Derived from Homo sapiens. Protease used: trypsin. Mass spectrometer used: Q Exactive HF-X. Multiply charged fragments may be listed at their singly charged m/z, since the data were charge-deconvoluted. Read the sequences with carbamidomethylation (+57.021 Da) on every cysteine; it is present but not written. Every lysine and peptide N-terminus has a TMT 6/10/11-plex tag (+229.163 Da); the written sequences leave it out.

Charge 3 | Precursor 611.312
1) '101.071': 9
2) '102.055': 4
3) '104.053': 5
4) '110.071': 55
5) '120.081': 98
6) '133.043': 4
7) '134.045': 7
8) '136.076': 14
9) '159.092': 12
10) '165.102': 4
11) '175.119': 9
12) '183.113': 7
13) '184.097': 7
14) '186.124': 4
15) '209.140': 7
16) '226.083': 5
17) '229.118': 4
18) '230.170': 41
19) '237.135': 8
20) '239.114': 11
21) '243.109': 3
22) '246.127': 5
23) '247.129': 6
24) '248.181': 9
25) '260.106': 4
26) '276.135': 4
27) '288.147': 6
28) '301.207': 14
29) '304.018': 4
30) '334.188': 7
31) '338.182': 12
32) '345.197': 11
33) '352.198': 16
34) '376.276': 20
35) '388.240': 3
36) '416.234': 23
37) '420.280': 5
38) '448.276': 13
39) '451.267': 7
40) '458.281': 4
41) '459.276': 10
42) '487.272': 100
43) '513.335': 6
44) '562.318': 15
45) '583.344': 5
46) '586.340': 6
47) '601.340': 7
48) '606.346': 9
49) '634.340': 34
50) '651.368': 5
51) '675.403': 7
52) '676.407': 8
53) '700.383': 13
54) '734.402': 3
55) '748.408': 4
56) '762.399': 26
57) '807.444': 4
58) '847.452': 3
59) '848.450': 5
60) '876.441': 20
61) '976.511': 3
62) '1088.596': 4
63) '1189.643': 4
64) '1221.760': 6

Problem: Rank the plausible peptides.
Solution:
1. DAAFQNVLTHVCLD (0.99)

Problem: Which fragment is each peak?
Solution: {"101.07": "immonium Q", "110.07": "immonium H", "120.08": "immonium F", "133.04": "immonium C(cam)", "134.05": "y1", "209.14": "internal HV-28", "229.12": "y2-18", "230.17": "whole tag", "237.14": "internal HV", "239.11": "internal TH", "243.11": "internal QN", "247.13": "y2", "260.11": "internal VC", "276.14": "internal FQ", "334.19": "internal LTH-18", "338.18": "internal THV", "345.20": "b1", "352.20": "internal LTH", "388.24": "a2", "416.23": "b2", "451.27": "internal VLTH", "459.28": "a3", "487.27": "b3", "606.35": "a4", "634.34": "b4", "734.40": "a5", "762.40": "b5", "848.45": "a6", "876.44": "b6", "1088.60": "b8", "1189.64": "b9"}

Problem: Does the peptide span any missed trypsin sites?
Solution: None present.

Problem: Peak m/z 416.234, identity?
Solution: mz=416.234; ion=b2; description=the first 2 residues (DA), charge 1+

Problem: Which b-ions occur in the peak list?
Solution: b1, b2, b3, b4, b5, b6, b8 and b9.